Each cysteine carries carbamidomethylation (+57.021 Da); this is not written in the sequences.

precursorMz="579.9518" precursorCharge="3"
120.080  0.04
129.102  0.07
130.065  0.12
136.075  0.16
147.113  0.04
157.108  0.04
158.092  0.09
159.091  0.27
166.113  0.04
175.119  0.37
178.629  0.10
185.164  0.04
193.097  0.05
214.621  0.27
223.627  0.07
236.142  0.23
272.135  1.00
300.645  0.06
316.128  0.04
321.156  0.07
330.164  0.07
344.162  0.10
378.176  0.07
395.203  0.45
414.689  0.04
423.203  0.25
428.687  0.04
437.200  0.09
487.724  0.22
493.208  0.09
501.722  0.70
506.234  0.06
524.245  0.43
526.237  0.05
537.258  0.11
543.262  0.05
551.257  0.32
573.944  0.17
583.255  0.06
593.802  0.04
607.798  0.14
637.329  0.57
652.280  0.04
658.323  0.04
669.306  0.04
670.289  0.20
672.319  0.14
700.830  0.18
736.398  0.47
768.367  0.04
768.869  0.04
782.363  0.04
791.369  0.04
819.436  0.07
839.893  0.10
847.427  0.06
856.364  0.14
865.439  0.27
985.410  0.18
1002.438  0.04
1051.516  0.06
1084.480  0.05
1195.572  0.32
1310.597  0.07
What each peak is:
y1 175.119
y3 395.203
y4 524.245
y5 637.329
y6 736.398
y7 865.439
y8 1051.516
y10 1195.572
y11 1310.597
y13++ 791.369
b2++ 157.108
b3++ 214.621
b4 543.262
b4++ 272.135
b5++ 300.645
b6++ 344.162
b7++ 437.200
b8 1002.438
b8++ 501.722
b9++ 551.257
b10++ 607.798
b11++ 672.319
b12++ 700.830
b13++ 782.363
y1-NH3 158.092
y2-NH3 321.156
y3-NH3 378.176
y4-H2O 506.234
y7-H2O 847.427
b4-NH3 526.237
b5-NH3 583.255
b6-H2O 669.306
b6-NH3 670.289
b7-NH3 856.364
b7-NH3++ 428.687
b8-NH3 985.410
b8-NH3++ 493.208
b9-NH3 1084.480
precursor-H2O+++ 573.944
internal WE 316.128
Imm-Y 136.075
Imm-W 159.091
Proposed peptide: RRDDGSWEVIEGYR
Reliability: 99%
PTMs: none | Formula: C74H112N24O25 | Calculated mass: 1736.8230 Da | Precursor neutral mass: 1736.834 Da

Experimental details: In terms of species, the sample is from Homo sapiens. Sample details: clinical group: histologically normal; time: fetal; material: liver; extract: basic reversed-phase peptide fractionation; method: basic reversed-phase fractionation, LTQ Orbitrap Elite; fraction: 31. Ions fragmented via HCD.